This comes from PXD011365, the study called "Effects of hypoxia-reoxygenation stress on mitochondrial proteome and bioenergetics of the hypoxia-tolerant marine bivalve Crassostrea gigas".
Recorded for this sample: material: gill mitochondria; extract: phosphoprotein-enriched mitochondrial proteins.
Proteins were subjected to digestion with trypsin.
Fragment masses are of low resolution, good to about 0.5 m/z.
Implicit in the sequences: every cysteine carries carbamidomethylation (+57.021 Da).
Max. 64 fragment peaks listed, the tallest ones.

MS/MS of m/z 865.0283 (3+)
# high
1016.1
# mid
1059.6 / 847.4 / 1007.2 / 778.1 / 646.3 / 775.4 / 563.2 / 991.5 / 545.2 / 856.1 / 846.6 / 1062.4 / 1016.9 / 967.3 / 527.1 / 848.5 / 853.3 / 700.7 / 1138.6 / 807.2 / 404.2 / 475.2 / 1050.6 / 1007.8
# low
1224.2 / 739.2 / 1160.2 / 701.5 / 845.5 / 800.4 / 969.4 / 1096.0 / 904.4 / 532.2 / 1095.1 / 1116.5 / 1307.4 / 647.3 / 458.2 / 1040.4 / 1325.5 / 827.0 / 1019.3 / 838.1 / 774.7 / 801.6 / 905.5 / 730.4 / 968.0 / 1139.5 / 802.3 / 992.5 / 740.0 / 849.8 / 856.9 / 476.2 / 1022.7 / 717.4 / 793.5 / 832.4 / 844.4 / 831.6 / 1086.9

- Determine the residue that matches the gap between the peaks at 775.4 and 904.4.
  The gap amounts to 129.0; the matching residue is glutamate (E) at residue mass 129.0.

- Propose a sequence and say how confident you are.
    SETSASPPSSNAGDGGEASEDQQEQK: confident

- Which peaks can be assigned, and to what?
  404.2: y3, 458.2: b5-18, 545.2: b6-18, 563.2: b6, 775.4: y6, 844.4: b9, 904.4: y7, 967.3: y19^2 or b21^2, 991.5: y8, 992.5: y8 M+1, 1007.2: y20-18^2, 1016.1: y20^2, 1059.6: y21^2, 1062.4: y9, 1095.1: y22^2, 1116.5: b12, 1138.6: y23^2

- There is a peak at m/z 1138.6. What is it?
  That's y23^2 at m/z 1138.6, in other words the last 23 residues (SASPPSSNAGDGGEASEDQQEQK), charge 2+.